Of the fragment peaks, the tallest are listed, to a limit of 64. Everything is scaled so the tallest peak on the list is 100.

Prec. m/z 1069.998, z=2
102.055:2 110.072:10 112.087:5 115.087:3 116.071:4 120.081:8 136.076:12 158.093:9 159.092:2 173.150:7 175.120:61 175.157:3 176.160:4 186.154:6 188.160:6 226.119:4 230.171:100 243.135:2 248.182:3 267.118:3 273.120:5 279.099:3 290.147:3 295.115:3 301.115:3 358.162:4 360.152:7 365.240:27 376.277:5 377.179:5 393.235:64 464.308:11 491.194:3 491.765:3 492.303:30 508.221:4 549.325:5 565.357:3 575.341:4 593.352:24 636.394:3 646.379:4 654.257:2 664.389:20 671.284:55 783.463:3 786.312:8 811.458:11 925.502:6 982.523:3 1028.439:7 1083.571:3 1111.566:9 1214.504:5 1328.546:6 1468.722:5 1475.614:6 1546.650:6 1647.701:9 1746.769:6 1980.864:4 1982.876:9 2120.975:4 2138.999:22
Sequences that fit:
1. (+229.16)-YVTAFNGELEDYMSDR (confidence 0.99)
Theoretical neutral mass: 2137.9829 Da | Share of listed intensity explained: 88% | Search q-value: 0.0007 | Observed mass: 2137.981 Da
Marked peaks: 175.120 -> y1 | 290.147 -> y2 | 377.179 -> y3 | 508.221 -> y4 | 671.284 -> y5 | 786.312 -> y6 | 1028.439 -> y8 | 1214.504 -> y10 | 1328.546 -> y11 | 1475.614 -> y12 | 1546.650 -> y13 | 1647.701 -> y14 | 1746.769 -> y15 | 393.235 -> b1 | 492.303 -> b2 | 593.352 -> b3 | 664.389 -> b4 | 811.458 -> b5 | 925.502 -> b6 | 982.523 -> b7 | 1111.566 -> b8 | 1468.722 -> b11 | 158.093 -> y1-NH3 | 273.120 -> y2-NH3 | 360.152 -> y3-NH3 | 491.194 -> y4-NH3 | 654.257 -> y5-NH3 | 575.341 -> b3-H2O | 646.379 -> b4-H2O | 365.240 -> a1 | 464.308 -> a2 | 565.357 -> a3 | 636.394 -> a4 | 783.463 -> a5 | 1083.571 -> a8 | 2138.999 -> parent | 243.135 -> internal-EL | 267.118 -> internal-YM-CO | 279.099 -> internal-DY | 295.115 -> internal-YM | 301.115 -> internal-NGE | 358.162 -> internal-LED | 102.055 -> imm E | 112.087 -> imm R-NH3 | 120.081 -> imm F | 136.076 -> imm Y | 230.171 -> intact tag

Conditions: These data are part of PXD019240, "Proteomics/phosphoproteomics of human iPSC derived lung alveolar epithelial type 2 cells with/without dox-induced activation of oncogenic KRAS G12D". The sample is from Homo sapiens. Recorded for this sample: strain: iPSC line with NKX2-1 GFP and SFTPC tdTomato reporters; material: iPSC-derived alveolar epithelial type 2 cells; genotype: doxycycline-inducible KRAS G12D in AAVS1; extract: whole proteome; tmt mix: doxycycline vs vehicle. The enzyme used for digestion was trypsin. Note that the instrument was Q Exactive HF-X. Processing: isotope clusters collapsed and converted to charge 1; other peaks left as measured.